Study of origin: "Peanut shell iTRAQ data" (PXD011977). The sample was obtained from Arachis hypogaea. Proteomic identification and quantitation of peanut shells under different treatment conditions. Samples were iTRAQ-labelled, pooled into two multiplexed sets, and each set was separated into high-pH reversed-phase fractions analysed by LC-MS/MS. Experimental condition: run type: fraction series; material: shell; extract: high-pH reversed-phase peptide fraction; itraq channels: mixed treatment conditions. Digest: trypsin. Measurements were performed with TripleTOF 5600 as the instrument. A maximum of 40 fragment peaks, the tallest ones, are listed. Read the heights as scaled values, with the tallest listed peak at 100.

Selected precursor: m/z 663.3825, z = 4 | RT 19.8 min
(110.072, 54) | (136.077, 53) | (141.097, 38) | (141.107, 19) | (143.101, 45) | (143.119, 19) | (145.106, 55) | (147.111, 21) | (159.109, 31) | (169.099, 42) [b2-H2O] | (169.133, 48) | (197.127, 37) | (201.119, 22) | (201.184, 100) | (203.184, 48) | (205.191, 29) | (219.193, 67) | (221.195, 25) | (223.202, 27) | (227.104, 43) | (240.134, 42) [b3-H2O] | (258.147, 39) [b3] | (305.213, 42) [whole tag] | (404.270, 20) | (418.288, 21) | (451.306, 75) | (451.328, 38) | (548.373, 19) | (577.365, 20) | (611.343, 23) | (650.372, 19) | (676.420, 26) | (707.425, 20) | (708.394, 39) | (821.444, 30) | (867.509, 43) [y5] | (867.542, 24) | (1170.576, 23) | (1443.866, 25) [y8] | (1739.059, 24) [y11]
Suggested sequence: VSAVEISPEPVVSGK[iTRAQ8plex]PATFK[iTRAQ8plex]
How sure: 0.60
Runners-up: none found